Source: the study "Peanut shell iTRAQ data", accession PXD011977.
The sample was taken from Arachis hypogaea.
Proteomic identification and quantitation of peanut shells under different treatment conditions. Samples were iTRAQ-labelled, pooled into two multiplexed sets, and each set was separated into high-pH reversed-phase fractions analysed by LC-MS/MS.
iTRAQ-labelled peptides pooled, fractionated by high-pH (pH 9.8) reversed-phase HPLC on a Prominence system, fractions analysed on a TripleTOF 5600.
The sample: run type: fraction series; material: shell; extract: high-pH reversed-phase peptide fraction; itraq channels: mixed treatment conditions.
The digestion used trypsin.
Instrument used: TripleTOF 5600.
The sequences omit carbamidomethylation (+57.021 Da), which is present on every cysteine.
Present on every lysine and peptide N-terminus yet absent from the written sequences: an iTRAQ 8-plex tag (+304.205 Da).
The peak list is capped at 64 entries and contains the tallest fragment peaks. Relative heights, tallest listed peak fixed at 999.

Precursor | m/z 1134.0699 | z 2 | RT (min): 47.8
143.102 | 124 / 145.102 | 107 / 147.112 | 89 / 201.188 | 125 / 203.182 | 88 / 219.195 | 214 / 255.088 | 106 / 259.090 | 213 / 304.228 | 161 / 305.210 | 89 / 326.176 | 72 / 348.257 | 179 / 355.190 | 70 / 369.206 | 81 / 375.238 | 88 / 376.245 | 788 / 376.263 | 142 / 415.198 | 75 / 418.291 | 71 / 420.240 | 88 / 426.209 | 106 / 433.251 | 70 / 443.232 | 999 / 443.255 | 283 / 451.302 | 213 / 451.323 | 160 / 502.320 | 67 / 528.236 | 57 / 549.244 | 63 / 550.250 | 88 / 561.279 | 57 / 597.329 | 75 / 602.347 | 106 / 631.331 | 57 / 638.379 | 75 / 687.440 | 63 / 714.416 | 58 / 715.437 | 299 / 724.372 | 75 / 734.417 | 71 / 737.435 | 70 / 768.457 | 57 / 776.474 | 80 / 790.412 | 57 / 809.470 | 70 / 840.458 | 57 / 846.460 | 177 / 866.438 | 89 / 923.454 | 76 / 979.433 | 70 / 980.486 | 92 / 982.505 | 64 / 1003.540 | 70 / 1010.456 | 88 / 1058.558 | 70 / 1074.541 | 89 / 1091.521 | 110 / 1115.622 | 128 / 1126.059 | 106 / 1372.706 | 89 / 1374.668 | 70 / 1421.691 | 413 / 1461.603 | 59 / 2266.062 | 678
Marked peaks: tag ion at 305.210, a1 at 348.257, b1 at 376.245, y4-NH3 at 426.209, y4 at 443.232, b3 at 602.347, a4 at 687.440, b4 at 715.437, b5 at 846.460, y8 at 923.454, y9 at 1010.456, y13 at 1421.691
Top hit: APEIMPSINSFFADPNRG
ID confidence: fairly confident, 90%
PTMs: only the fixed ones; Chemical formula: C94[13C]7H155N26[15N]O30S; Monoisotopic mass: 2266.1359 Da; Share of listed intensity explained: 38%; Backbone bonds with an ion: 7 of 17; Order taken from the database: P2-E3, P6-N9, F11-D14, P15-G18